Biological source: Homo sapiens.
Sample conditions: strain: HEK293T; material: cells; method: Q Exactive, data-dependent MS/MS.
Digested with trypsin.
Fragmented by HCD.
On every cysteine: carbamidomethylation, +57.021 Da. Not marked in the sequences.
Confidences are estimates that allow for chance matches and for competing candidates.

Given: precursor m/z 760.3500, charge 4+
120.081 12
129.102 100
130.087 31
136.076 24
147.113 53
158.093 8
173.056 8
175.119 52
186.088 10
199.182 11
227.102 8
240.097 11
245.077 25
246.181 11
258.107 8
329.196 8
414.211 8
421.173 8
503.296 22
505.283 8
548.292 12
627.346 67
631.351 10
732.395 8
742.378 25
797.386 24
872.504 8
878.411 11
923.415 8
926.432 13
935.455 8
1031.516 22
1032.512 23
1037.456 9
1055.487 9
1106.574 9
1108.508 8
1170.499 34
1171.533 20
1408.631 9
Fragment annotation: y_1 +K = 147.113; y_2 +V = 246.181; y_4 +QM = 505.283; y_6 +YE = 797.386; y_7 +E = 926.432; y_9 +DE = 1170.499; b_5 = 627.346; b_6 +D = 742.378; y_1-H2O = 129.102; y_1-NH3 = 130.087; y_8-H2O = 1037.456; EQ-H2O internal = 240.097; DE internal = 245.077; EQ internal = 258.107; YEQ internal = 421.173; Imm-Y = 136.076
Sequence: ERLLDDRHDSGLDSMKDEEYEQMVK, probability 0.90
PTMs: none | Elemental formula: C125H200N36O48S2 | Mass error: -1.6 ppm | Intensity explained: 59% | Source protein: NF-kappa-B inhibitor alpha (NFKBIA, P25963) | Taxon: Homo sapiens | Measured neutral mass: 3037.371 Da